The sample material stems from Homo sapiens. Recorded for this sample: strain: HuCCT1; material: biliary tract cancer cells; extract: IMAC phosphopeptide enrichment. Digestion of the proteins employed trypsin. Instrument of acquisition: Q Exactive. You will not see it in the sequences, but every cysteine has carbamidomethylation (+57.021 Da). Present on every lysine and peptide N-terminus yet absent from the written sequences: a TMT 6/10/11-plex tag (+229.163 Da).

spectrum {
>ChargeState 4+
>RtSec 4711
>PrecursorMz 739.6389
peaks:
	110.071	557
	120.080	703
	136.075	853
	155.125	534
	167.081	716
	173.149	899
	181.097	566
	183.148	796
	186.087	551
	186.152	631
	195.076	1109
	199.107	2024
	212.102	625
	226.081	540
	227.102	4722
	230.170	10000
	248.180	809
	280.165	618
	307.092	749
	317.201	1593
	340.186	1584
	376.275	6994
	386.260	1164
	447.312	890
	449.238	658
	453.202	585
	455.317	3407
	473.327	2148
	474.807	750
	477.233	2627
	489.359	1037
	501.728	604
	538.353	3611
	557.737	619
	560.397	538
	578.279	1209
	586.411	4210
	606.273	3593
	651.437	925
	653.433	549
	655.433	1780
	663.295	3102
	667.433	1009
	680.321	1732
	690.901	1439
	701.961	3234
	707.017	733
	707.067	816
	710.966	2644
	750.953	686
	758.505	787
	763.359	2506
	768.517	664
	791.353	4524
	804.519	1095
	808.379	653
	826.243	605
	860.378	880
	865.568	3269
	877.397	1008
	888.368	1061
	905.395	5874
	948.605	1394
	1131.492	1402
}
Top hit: SCEGQNPELLPKT[Phospho]PIS[Phospho]PLK, probability 99%
Theoretical neutral mass: 2954.5198 Da | Precursor error: +2.3 ppm | Explained intensity: 64% | Source protein: Anillin (ANLN, Q9NQW6) | Position in protein: 308-326 | Organism: Homo sapiens | Order not shown by the fragments: P7-E8, L9-S16
Peak identities: y1 at 376.275, y2 at 489.359, y3 at 586.411, b1 at 317.201, b2 at 477.233, b3 at 606.273, b4 at 663.295, b5 at 791.353, b6 at 905.395, b8 at 1131.492, y4-H3PO4 at 655.433, y5-H3PO4 at 768.517, y6-H3PO4 at 865.568, y9-H3PO4++ at 750.953, b6-NH3 at 888.368, a2 at 449.238, a3 at 578.279, a5 at 763.359, a6 at 877.397, internal-GQ at 186.087, internal-PE-CO at 199.107, internal-NP at 212.102, internal-PE at 227.102, internal-PEL at 340.186, internal-PK at 455.317, cleaved tag at 230.170